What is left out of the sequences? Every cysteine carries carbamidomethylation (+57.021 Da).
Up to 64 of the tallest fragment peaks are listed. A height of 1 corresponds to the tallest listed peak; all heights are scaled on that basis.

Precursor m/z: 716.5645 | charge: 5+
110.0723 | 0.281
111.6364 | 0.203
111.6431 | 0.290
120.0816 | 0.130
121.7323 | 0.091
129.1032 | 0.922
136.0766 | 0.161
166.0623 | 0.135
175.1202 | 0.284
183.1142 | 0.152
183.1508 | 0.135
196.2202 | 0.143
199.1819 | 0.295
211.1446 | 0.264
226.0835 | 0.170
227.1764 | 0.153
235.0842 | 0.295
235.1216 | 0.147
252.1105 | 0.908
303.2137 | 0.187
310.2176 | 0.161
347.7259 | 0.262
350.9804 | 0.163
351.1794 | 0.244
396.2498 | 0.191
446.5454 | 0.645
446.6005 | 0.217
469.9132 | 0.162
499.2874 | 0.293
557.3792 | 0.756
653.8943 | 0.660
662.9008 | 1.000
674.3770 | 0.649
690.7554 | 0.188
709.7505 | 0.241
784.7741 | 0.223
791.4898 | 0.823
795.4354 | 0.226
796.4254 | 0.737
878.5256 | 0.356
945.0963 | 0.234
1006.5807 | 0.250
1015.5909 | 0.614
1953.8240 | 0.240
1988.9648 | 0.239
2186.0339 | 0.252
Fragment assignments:
y1 +R	175.1202
y5	557.3792
y6++ +H	347.7259
y7 +P	791.4898
y7++	396.2498
y8 +S	878.5256
y9 +H	1015.5909
y12++ +PLV	662.9008
b2 +NH	252.1105
b3 +V	351.1794
y9-H2O++	499.2874
y12-H2O++	653.8943
b2-NH3	235.0842
internal PL-CO	183.1508
internal PL	211.1446
internal PH	235.1216
imm(H)	110.0723
Match: NHVM(ox)EGDWDKAENDLNELKPLVHSPHAIVVR (90%)
Modified residues: oxidation on M4
Elemental formula: C156H244N46O49S
Monoisotopic mass: 3577.7736 Da
Explained intensity: 49%
Bond coverage: 9 of 30
From protein: WD repeat-containing protein 26 (WDR26, Q9H7D7)
Location: 165-195
Precursor neutral mass: 3577.786 Da
Order not shown by the fragments: N1-H2, M4-K19, P20-V22, A27-V30

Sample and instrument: Organism: Homo sapiens. Cleaved with trypsin. MS2 fragmentation method: HCD.